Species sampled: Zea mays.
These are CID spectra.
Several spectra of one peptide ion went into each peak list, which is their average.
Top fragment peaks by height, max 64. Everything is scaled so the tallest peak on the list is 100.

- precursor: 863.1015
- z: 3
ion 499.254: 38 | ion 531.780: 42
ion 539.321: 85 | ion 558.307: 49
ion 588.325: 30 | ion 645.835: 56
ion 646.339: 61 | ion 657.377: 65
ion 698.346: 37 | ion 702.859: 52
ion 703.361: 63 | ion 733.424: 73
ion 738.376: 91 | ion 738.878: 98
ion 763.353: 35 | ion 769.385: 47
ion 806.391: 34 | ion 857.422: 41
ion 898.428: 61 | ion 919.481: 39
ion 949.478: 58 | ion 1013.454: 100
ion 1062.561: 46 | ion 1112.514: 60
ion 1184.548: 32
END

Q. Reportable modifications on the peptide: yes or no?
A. No, none to report.

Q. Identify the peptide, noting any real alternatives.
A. GLHHLVYEILDNAVDEAQAGHASK
Assignment confidence: very high, 99%

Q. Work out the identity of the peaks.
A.
* 499.25 = y5
* 698.35 = y7
* 769.39 = y8
* 898.43 = y9
* 1013.45 = y10
* 1112.51 = y11
* 763.35 = y15^2
* 806.39 = y22^3
* 558.31 = b5
* 657.38 = b6
* 949.48 = b8
* 1062.56 = b9
* 531.78 = b9^2
* 588.33 = b10^2
* 645.84 = b11^2
* 702.86 = b12^2
* 738.38 = b13^2
* 857.42 = prec-NH3^3
* 646.34 = b11^2 isotope
* 703.36 = b12^2 isotope
* 738.88 = b13^2 isotope